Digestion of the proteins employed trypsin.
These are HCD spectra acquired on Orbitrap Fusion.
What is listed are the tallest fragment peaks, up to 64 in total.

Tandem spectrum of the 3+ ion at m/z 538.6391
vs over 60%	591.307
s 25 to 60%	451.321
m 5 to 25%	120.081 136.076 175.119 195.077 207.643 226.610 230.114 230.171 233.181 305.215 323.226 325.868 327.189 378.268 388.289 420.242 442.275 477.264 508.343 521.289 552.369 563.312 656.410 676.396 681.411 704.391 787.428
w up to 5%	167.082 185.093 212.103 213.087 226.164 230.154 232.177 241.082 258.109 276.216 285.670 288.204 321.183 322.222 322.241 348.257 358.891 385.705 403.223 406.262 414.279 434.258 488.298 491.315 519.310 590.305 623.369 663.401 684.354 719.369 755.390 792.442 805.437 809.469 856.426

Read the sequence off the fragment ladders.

Precursor: m/z 538.6391; charge: 3+; neutral mass: 1612.895 Da.

y-ion ladder, read starting at the C-terminus, from H2O plus a proton (19.018):
y1 451.321: +432.303 = K(+304.21)
y2 552.369: +101.048 = T
y3 681.411: +129.042 = E
y4 809.469: +128.058 = Q
What remains between the final y ion and the whole peptide (MH+)? 804.43 = unidentified residues

Beginning at a proton (1.007), read the b ions from the N-terminus:
b1 420.242: +419.235 = D with the terminal +304.21
b2 477.264: +57.022 = G
b3 591.307: +114.043 = N
b4 704.391: +113.084 = L/I
b5 805.437: +101.046 = T

Peptide match (tmtpro)-DGNITQETK(tmtpro); calc. mass 1612.892 Da. The steps do not tell L from I, so the letters chosen there are not shown by the ladders.

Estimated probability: 99%
Marked peaks: 212.103 [internal TQ-H2O]; 226.164 [y1 2+]; 230.114 [internal TQ]; 258.109 [internal QE]; 305.215 [intact tag]; 420.242 [b1]; 451.321 [y1]; 477.264 [b2]; 552.369 [y2]; 563.312 [a3]; 591.307 [b3]; 663.401 [y3-H2O]; 676.396 [a4]; 681.411 [y3]; 704.391 [b4]; 787.428 [b5-H2O]; 792.442 [y4-NH3]; 805.437 [b5]; 809.469 [y4]